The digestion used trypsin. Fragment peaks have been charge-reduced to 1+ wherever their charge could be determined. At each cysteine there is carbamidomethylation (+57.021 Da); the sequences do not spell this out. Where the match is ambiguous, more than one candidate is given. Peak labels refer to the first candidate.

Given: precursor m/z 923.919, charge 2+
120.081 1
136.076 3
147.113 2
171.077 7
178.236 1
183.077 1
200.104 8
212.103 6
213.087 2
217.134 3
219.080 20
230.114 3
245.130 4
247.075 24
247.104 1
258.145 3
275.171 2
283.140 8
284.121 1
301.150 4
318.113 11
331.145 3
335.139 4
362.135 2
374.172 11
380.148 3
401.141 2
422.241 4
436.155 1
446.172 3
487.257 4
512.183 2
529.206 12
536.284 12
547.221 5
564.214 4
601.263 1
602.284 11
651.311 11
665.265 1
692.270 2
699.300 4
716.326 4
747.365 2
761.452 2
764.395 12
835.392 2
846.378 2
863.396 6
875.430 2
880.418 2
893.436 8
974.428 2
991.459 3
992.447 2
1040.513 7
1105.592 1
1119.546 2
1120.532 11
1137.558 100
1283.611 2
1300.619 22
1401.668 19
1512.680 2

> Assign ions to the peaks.
1137.558 y9, 247.075 b2, 1300.619 y10, 219.080 a2, 1401.668 y11, 536.284 y4, 529.206 b5-18, 764.395 y6, 318.113 b3, 374.172 internal PFE, 651.311 y5, 602.284 internal PFELD, 1120.532 y9-17, 893.436 y7, 283.140 internal AQT-18, 200.104 internal AQ, 1040.513 y8, 212.103 internal QT-18, 547.221 b5, 716.326 internal PFELDN, 301.150 internal AQT, 487.257 internal PFEL, 422.241 y3, 245.130 internal PF, 331.145 internal MAQ, 446.172 b4, 136.076 immonium Y, 217.134 internal PF-28, 230.114 internal QT, 258.145 y2-17, 275.171 y2, 147.113 y1, 1119.546 y9-18, 692.270 b6-18, 747.365 y6-17, 875.430 y7-18, 120.081 immonium F

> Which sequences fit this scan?
DMAQTYPFELDNFQK
Confidence: high, 99%

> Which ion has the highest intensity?
m/z 1137.558 corresponds to y9, i.e. the last 9 residues (PFELDNFQK), charge 1+.